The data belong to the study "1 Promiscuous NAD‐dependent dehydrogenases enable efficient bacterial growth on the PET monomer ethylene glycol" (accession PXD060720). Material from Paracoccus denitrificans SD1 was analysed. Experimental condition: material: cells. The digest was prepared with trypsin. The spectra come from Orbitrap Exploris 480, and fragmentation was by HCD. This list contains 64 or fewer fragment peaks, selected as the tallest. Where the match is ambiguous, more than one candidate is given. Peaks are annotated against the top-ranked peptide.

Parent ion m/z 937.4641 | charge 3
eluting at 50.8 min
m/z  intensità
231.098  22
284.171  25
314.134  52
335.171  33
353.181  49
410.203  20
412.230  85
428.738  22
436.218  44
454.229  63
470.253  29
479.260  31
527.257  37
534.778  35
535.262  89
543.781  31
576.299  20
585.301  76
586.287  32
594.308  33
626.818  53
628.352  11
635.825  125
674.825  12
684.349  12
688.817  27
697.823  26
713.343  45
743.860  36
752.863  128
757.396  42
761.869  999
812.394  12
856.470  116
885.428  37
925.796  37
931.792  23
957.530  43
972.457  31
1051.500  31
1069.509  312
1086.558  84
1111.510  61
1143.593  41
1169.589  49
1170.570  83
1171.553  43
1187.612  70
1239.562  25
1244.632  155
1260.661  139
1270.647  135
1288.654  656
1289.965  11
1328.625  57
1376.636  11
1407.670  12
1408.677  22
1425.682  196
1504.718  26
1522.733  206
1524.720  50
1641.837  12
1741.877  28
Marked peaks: 284.17 = y2, 412.23 = y4, 527.26 = y5, 885.43 = y9, 972.46 = y10, 1069.51 = y11, 535.26 = y11^2, 1328.63 = y14, 1425.68 = y15, 713.34 = y15^2, 1522.73 = y16, 761.87 = y16^2, 812.39 = y17^2, 628.35 = b5, 757.40 = b6, 856.47 = b7, 428.74 = b7^2, 479.26 = b8^2, 1086.56 = b9, 543.78 = b9^2, 1187.61 = b10, 594.31 = b10^2, 1288.65 = b11, 1741.88 = b16, 1051.50 = y11-H2O, 1407.67 = y15-H2O, 1504.72 = y16-H2O, 752.86 = y16-H2O^2, 470.25 = b8-H2O^2, 534.78 = b9-H2O^2, 1169.59 = b10-H2O, 585.30 = b10-H2O^2, 1270.65 = b11-H2O, 635.83 = b11-H2O^2, 684.35 = b12-H2O^2, 1260.66 = a11, 931.79 = parent-NH3^3, 231.10 = internal-TE, 353.18 = internal-TPPG, 454.23 = internal-PPGTT
Hits:
- RPVFQEVTETTPPGTTPSGGMIDAGHK (99%)
Mods: none
Theoretical neutral mass: 2809.3705 Da
Precursor error: -0.0 ppm
Share of listed intensity explained: 82%
Source protein: Heme A synthase (ctaA, A1B8C2)
Position in protein: 4-30
Species: Paracoccus denitrificans
Order taken from the database: R1-Q5, G14-T16, G19-I22, A24-G25, H26-K27